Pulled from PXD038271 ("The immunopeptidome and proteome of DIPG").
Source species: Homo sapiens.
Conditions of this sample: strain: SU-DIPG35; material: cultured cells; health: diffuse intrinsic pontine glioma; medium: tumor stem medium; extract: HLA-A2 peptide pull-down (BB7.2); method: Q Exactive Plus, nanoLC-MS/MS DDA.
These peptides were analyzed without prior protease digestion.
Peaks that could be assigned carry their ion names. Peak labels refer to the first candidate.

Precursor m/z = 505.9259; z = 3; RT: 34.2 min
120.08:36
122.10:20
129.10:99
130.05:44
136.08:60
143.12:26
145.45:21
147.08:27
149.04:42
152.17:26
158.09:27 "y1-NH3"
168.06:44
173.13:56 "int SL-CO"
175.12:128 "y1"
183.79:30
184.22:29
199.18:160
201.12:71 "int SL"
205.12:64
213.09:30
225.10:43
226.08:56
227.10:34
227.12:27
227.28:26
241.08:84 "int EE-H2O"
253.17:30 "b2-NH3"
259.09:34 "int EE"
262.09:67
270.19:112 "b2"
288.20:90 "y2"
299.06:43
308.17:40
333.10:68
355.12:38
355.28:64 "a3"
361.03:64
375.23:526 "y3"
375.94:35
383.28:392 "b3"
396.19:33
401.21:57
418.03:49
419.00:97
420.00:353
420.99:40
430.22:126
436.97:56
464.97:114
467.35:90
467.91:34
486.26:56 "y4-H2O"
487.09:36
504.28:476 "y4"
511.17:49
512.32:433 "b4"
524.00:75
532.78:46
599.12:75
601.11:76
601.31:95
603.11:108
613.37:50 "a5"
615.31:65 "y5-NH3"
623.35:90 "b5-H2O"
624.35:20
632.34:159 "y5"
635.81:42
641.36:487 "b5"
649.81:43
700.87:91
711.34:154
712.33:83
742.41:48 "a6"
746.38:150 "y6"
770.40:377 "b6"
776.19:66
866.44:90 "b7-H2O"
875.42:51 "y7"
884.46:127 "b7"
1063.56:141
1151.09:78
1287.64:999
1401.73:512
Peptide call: RLLEEENQESLR (prob. 0.99)
Modifications: none | Theoretical neutral mass: 1514.7689 Da | Precursor error: -8.6 ppm | Share of listed intensity explained: 45% | Backbone bonds with an ion: 10 of 11 | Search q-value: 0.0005 | Protein match: Nestin (NES, P48681) | Location: 882-893 | Protein's organism: Homo sapiens | Residues the ladder does not order: R1-L2